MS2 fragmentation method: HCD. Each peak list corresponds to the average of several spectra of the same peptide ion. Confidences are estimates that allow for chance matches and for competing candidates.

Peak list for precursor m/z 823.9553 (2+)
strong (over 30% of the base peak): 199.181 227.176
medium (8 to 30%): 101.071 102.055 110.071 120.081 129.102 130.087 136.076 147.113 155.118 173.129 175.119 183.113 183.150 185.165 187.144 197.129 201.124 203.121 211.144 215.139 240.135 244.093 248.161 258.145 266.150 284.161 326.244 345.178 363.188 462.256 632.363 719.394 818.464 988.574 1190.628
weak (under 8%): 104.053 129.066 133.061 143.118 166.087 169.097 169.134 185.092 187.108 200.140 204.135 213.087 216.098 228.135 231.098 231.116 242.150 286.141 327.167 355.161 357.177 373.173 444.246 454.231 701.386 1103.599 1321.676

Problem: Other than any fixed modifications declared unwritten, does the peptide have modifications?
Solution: Yes. To be listed: deamidation on N6.

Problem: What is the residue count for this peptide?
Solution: Residue count: 16.

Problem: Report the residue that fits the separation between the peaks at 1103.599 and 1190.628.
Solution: The gap comes to 87.029. The residue that fits is serine (S), residue mass 87.032.

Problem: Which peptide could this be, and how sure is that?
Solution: ILVMSN(deam)GLVSGIVDTK (confidence 99%)

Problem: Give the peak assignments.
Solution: 227.176: b2, 199.181: a2, 719.394: y7, 248.161: y2, 326.244: b3, 129.102: y1-18, 147.113: y1, 462.256: y4, 203.121: int(VM-28), 258.145: int(SGI), 1190.628: y12, 363.188: y3, 130.087: y1-17, 632.363: y6, 818.464: y8, 345.178: y3-18, 988.574: y10, 240.135: int(SGI-18), 231.116: int(VM), 1103.599: y11, 444.246: y4-18, 1321.676: y13, 104.053: immonium M, 286.141: int(N(deam)GL), 373.173: int(SN(deam)GL), 187.108: int(VS), 701.386: y7-18, 169.097: int(VS-18)

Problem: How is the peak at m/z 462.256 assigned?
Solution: The peak at m/z 462.256 comes from y4, that is, the last 4 residues (VDTK), charge 1+.